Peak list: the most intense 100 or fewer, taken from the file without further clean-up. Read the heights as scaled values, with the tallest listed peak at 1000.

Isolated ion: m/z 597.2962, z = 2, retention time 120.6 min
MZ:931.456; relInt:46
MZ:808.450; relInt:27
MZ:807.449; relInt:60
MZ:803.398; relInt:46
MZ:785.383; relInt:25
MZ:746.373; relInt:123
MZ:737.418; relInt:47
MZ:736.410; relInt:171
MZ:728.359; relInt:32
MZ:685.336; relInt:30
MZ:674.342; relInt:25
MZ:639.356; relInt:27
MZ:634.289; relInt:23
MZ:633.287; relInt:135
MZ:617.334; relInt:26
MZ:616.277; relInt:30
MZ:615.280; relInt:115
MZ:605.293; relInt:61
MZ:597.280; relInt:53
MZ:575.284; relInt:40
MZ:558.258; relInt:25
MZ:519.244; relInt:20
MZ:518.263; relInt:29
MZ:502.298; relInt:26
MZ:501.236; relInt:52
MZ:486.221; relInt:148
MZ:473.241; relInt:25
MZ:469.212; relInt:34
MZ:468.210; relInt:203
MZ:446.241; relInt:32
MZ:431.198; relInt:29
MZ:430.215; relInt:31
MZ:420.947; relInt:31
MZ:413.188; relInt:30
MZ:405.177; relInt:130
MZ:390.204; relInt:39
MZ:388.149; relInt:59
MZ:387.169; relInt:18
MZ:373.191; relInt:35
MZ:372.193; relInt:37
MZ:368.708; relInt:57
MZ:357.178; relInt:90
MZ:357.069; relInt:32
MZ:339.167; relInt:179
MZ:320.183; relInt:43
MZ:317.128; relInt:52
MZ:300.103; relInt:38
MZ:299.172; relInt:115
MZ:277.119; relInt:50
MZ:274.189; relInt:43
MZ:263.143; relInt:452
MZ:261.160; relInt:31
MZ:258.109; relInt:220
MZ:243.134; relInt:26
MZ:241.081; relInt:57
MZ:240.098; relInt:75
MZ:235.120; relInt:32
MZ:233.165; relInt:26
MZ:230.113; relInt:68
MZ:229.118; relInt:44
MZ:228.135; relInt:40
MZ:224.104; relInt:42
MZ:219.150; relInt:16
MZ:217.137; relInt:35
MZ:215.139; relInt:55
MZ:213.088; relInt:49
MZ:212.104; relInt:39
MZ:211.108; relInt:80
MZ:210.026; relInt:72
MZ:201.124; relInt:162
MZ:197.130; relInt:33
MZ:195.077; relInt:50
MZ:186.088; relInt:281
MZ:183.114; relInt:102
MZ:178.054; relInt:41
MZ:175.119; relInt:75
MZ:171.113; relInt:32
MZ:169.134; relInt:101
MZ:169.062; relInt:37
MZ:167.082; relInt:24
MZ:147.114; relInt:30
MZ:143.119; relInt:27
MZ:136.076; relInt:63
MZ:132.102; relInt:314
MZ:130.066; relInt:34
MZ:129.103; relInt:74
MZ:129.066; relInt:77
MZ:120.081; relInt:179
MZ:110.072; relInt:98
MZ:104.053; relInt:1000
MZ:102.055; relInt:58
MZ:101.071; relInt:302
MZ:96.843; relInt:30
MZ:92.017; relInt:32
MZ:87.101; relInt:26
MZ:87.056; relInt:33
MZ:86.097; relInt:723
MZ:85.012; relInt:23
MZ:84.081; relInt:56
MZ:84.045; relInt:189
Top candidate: EVQEFLGQML
Confidence in the match: 0.99
Alternative assignments: none in contention
Precursor error: -1.6 ppm; Explained intensity: 67%; Backbone bonds with an ion: 8 of 9; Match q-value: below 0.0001; Observed mass: 1192.578 Da
Fragment assignments: 132.102 [y1], 263.143 [y2], 229.118 [b2], 357.178 [b3], 486.221 [b4], 633.287 [b5], 746.373 [b6], 803.398 [b7], 931.456 [b8], 373.191 [y3-H2O], 430.215 [y4-H2O], 431.198 [y4-NH3], 211.108 [b2-H2O], 339.167 [b3-H2O], 468.210 [b4-H2O], 615.280 [b5-H2O], 728.359 [b6-H2O], 785.383 [b7-H2O], 102.055 [a1], 201.124 [a2], 605.293 [a5], 143.119 [int(LG-CO)], 171.113 [int(LG)], 186.088 [int(GQ)], 228.135 [int(VQ)], 233.165 [int(FL-CO)], 261.160 [int(FL)], 277.119 [int(EF)], 299.172 [int(LGQ)], 317.128 [int(GQM)], 372.193 [int(EFL-H2O)], 387.169 [int(QEF-H2O)], 390.204 [int(EFL)], 405.177 [int(QEF)], 446.241 [int(FLGQ)], 518.263 [int(QEFL)], 84.045 [immonium E-H2O], 86.097 [immonium L/I], 101.071 [immonium Q], 104.053 [immonium M], 120.081 [immonium F], 87.101 [immonium L/I iso1], 469.212 [b4-H2O iso1], 634.289 [b5 iso1]
Probable second peptide in the scan: QEPVTVFHQALDNVAPHVEVR (4+, m/z 597.06): 175.119 [y1], 258.109 [b2], 274.189 [y2], 502.298 [y4], 639.356 [y5], 736.410 [y6], 807.449 [y7]

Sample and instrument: Proteins were cut into peptides with trypsin. The instrument was Q Exactive.